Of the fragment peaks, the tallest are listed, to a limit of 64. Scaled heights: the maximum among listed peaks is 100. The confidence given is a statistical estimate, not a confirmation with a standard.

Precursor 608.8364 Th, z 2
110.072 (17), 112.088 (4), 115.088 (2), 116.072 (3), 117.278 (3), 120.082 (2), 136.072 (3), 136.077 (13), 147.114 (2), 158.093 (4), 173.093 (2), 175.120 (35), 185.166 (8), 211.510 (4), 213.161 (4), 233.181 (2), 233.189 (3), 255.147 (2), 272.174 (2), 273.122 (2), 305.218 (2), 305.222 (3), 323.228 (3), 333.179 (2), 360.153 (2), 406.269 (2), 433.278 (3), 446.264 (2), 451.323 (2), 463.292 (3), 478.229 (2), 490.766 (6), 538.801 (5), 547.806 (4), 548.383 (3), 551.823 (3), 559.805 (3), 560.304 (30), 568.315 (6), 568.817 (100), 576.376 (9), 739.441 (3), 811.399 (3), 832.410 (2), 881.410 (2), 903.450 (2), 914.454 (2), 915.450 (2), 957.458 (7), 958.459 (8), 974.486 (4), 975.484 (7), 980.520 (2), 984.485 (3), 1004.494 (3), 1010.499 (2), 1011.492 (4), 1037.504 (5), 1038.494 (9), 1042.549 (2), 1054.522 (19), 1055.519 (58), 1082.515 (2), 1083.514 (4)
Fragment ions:
| m/z | ion |
|---|---|
| 175.120 | y1 |
| 478.229 | y4 |
| 811.399 | y7 |
| 406.269 | b1 |
| 463.292 | b2 |
| 576.376 | b3 |
| 739.441 | b4 |
| 1042.549 | b7 |
| 158.093 | y1-NH3 |
| 273.122 | y2-NH3 |
| 360.153 | y3-NH3 |
| 548.383 | a3 |
| 112.088 | Imm-R-NH3 |
| 136.077 | Imm-Y |
| 305.218 | whole tag |
Top candidate: [TMTpro]-TGIYTSDR
ID confidence: 0.95
Runners-up: none in contention
Modified residues: a TMTpro tag on the N-terminus | Elemental formula: C46[13C]7H86N12[15N]2O18 | Theoretical neutral mass: 1215.6420 Da | Precursor mass error: +13.3 ppm | Explained intensity: 19% | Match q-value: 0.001 | Neutral mass: 1215.658 Da | Order not shown by the fragments: T5-D7

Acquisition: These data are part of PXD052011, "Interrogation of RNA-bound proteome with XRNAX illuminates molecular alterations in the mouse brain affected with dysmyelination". The specimen is from Mus musculus. Sample details: material: whole brain. For digestion, trypsin was used. Acquired on Q Exactive HF-X with HCD.